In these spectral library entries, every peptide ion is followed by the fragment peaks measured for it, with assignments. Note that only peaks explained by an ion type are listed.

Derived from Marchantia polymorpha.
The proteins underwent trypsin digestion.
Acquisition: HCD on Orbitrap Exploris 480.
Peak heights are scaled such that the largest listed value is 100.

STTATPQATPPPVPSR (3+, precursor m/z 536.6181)
moz = 145.097; rel_int = 5; ion = internal TA-CO
moz = 155.081; rel_int = 6; ion = internal TA-H2O
moz = 158.092; rel_int = 4; ion = y1-NH3
moz = 161.092; rel_int = 16; ion = a2
moz = 171.076; rel_int = 8; ion = b2-H2O
moz = 173.092; rel_int = 9; ion = internal TA
moz = 175.119; rel_int = 5; ion = y1
moz = 185.092; rel_int = 4; ion = internal PS
moz = 189.087; rel_int = 19; ion = b2
moz = 195.112; rel_int = 6; ion = internal PP
moz = 198.123; rel_int = 5; ion = internal PQ-CO
moz = 226.118; rel_int = 34; ion = internal PQ
moz = 272.123; rel_int = 11; ion = b3-H2O
moz = 278.166; rel_int = 7; ion = y5^2
moz = 294.180; rel_int = 4; ion = internal PPV
moz = 297.155; rel_int = 21; ion = internal PQA
moz = 326.692; rel_int = 60; ion = y6^2
moz = 342.176; rel_int = 6; ion = y3-NH3
moz = 343.160; rel_int = 6; ion = b4-H2O
moz = 359.203; rel_int = 19; ion = y3
moz = 375.218; rel_int = 45; ion = y7^2
moz = 391.234; rel_int = 5; ion = internal PPPV
moz = 398.203; rel_int = 15; ion = internal ATPQ
moz = 444.209; rel_int = 7; ion = b5-H2O
moz = 462.218; rel_int = 7; ion = b5
moz = 555.323; rel_int = 58; ion = y5
moz = 564.810; rel_int = 5; ion = y11-H2O^2
moz = 652.376; rel_int = 61; ion = y6
moz = 732.404; rel_int = 5; ion = y7-NH3
moz = 749.429; rel_int = 100; ion = y7
moz = 850.475; rel_int = 8; ion = y8
moz = 921.513; rel_int = 12; ion = y9
Confidence: high, 99%

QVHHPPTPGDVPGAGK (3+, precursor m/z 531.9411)
moz = 129.102; rel_int = 48; ion = y1-H2O
moz = 130.086; rel_int = 9; ion = y1-NH3
moz = 147.113; rel_int = 14; ion = y1
moz = 155.081; rel_int = 10; ion = internal PG
moz = 200.139; rel_int = 18; ion = a2
moz = 204.134; rel_int = 17; ion = y2
moz = 210.123; rel_int = 7; ion = b2-H2O
moz = 270.108; rel_int = 14; ion = internal PGD
moz = 275.124; rel_int = 21; ion = internal HH
moz = 275.171; rel_int = 8; ion = y3
moz = 278.150; rel_int = 8; ion = internal PPT-H2O
moz = 283.140; rel_int = 9; ion = internal PGAG
moz = 296.160; rel_int = 11; ion = internal PPT
moz = 332.193; rel_int = 13; ion = y4
moz = 347.182; rel_int = 15; ion = b3-H2O
moz = 348.165; rel_int = 11; ion = b3-NH3
moz = 365.193; rel_int = 8; ion = b3
moz = 390.201; rel_int = 9; ion = b7-H2O^2
moz = 399.211; rel_int = 34; ion = b7^2
moz = 429.245; rel_int = 100; ion = y5
moz = 474.255; rel_int = 7; ion = a4
moz = 484.240; rel_int = 31; ion = b4-H2O
moz = 485.223; rel_int = 22; ion = b4-NH3
moz = 502.250; rel_int = 10; ion = b4
moz = 524.751; rel_int = 10; ion = b10-H2O^2
moz = 528.312; rel_int = 15; ion = y6
moz = 546.784; rel_int = 16; ion = y12^2
moz = 565.261; rel_int = 10; ion = internal PPTPGD
moz = 582.278; rel_int = 11; ion = b5-NH3
moz = 700.357; rel_int = 21; ion = y8
moz = 797.413; rel_int = 41; ion = b7
moz = 1092.567; rel_int = 15; ion = y12
Confidence: high, 99%